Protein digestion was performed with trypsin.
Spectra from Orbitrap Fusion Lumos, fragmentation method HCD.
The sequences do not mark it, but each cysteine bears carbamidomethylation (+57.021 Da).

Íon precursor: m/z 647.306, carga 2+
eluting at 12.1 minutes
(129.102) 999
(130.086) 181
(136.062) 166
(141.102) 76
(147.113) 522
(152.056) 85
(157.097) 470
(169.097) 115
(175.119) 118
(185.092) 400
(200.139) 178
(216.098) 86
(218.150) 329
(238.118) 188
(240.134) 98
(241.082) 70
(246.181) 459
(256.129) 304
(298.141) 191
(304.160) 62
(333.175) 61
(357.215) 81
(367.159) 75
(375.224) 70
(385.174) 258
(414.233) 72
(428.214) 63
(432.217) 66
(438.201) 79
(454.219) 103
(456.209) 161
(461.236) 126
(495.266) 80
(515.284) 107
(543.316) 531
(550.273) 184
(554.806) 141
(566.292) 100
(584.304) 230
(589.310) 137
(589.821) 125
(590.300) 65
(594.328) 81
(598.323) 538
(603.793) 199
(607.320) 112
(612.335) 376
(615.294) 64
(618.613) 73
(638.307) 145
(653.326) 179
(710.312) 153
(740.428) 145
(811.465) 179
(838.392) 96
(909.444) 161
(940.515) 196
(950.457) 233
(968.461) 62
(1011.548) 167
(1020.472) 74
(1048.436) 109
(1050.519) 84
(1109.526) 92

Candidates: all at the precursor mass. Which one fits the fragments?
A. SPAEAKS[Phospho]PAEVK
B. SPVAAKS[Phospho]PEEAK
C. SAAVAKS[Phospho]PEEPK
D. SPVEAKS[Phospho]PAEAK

Answer: A

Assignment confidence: 0.90
Identified fragments: {"y1-H2O": 129.102, "prec-H3PO4 2+": 598.323, "y5": 543.316, "y1": 147.113, "a2": 157.097, "y2": 246.181, "b2": 185.092, "y6-H3PO4": 612.335, "b3": 256.129, "b4": 385.174, "b10-H3PO4": 950.457, "b6": 584.304, "y11 2+": 603.793, "y9-H3PO4": 940.515, "PAE internal": 298.141, "b3-H2O": 238.118, "y1-NH3": 130.086, "b7-H3PO4": 653.326, "y8-H3PO4": 811.465, "AK internal": 200.139, "y10-H3PO4": 1011.548, "b5": 456.209, "y8": 909.444, "y6": 710.312, "y7-H3PO4": 740.428, "prec-H2O 2+": 638.307, "y11-H3PO4 2+": 554.806, "PA internal": 169.097, "b10": 1048.436, "b6-H2O": 566.292, "y10": 1109.526, "y3-H2O": 357.215, "b5-H2O": 438.201, "PA-CO internal": 141.102, "b4-H2O": 367.159, "y9-H2O": 1020.472, "y3": 375.224, "a5": 428.214}